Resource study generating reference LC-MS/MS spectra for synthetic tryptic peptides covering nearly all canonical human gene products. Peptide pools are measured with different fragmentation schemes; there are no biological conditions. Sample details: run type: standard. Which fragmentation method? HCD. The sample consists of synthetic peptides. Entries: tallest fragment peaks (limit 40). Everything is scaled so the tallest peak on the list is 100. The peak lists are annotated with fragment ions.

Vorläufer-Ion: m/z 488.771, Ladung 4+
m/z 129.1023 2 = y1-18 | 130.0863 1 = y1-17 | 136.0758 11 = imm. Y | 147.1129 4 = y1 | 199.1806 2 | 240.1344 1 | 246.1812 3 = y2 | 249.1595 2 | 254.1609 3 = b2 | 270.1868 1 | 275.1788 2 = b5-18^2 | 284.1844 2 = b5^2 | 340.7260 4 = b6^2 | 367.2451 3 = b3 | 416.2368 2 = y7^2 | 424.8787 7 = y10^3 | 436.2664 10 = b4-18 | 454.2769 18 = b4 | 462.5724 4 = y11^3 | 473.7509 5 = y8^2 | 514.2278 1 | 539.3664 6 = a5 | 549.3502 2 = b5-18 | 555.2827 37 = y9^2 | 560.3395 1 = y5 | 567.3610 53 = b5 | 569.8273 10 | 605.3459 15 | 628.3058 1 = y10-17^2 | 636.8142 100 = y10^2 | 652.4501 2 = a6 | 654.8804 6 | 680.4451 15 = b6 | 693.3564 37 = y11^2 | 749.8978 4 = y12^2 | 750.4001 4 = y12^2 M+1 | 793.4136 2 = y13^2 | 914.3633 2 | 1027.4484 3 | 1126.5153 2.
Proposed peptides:
1) RPLSLLYYDRDSNIVK 99%
Modified residues: none | Chemical formula: C88H142N24O26 | Monoisotopic mass: 1951.0527 Da | Precursor neutral mass: 1951.055 Da | Order taken from the database: R1-P2, R10-D11, S12-I14